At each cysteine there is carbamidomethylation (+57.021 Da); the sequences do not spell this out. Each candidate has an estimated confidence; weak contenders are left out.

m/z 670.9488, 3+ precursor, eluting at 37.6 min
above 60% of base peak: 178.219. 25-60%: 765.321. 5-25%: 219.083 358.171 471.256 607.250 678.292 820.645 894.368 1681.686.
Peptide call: DK(gg)ISDSNDQESANCDAK, highly likely
Modifications: a diglycine remnant of ubiquitin on K2
Molecular formula: C76H123N25O37S
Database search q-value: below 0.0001
Protein: General transcription factor 3C polypeptide 3 (GTF3C3, Q9Y5Q9)
Residues: 594-610
Residues the ladder does not order: D1-K2, S4-Q9, N13-K17
Matched peaks: 765.321 -> y7, 894.368 -> y8, 678.292 -> y6, 607.250 -> y5, 471.256 -> b3, 358.171 -> b2

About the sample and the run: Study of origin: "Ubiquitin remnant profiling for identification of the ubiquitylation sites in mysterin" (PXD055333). The sample was taken from Homo sapiens. Recorded for this sample: strain: HEK293T; material: cells; genotype: mysterin RING finger mutant (H4014N) overexpression; extract: K-ε-GG ubiquitin remnant peptide enrichment. Protease: trypsin. Instrument: Orbitrap Fusion Lumos; fragmentation: HCD.